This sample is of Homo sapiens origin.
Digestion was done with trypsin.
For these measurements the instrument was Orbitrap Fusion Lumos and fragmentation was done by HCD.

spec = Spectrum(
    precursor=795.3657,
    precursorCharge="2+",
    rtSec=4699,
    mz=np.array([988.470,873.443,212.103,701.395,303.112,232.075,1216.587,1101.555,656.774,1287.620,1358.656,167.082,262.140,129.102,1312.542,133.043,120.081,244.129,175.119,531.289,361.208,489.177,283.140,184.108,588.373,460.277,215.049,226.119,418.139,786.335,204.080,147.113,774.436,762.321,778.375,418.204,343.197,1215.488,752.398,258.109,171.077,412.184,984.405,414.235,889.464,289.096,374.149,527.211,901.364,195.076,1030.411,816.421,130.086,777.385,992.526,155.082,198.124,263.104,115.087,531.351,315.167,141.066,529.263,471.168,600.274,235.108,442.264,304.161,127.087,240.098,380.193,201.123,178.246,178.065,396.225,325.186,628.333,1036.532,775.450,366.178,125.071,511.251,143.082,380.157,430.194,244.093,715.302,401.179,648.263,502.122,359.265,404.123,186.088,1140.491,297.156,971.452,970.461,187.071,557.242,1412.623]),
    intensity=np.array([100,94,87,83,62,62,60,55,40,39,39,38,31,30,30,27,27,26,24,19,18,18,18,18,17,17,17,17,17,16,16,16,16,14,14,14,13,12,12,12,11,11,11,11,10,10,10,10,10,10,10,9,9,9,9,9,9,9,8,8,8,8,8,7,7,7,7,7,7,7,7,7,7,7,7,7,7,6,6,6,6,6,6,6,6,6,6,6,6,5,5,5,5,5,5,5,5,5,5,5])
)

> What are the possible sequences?
AC(cam)AADIDGDGILNER
Confidence in the match: confident, 99%
Next best: nothing close

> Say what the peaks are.
ion	m/z
y1	175.119
y2	304.161
y3	418.204
y4	531.289
y6	701.395
y7	816.421
y8	873.443
y9	988.470
y10	1101.555
y11	1216.587
y12	1287.620
y13	1358.656
b2	232.075
b3	303.112
b4	374.149
b5	489.177
y3-NH3	401.179
y9-H2O	970.461
y9-NH3	971.452
b5-H2O	471.168
a2	204.080
internal AA-CO	115.087
internal AA	143.082
internal AD	187.071
internal NE	244.093
internal AAD	258.109
internal C(cam)AAD	418.139
Imm-C(cam)	133.043

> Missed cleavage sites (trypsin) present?
Missed cleavages: none.

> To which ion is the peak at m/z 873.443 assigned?
m/z 873.443 is labelled y8, which refers to the last 8 residues (GDGILNER), charge 1+.

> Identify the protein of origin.
Thrombospondin-1 (THBS1, P07996), residues 796 to 810.

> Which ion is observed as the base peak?
m/z 988.470: y9, the last 9 residues (DGDGILNER), charge 1+.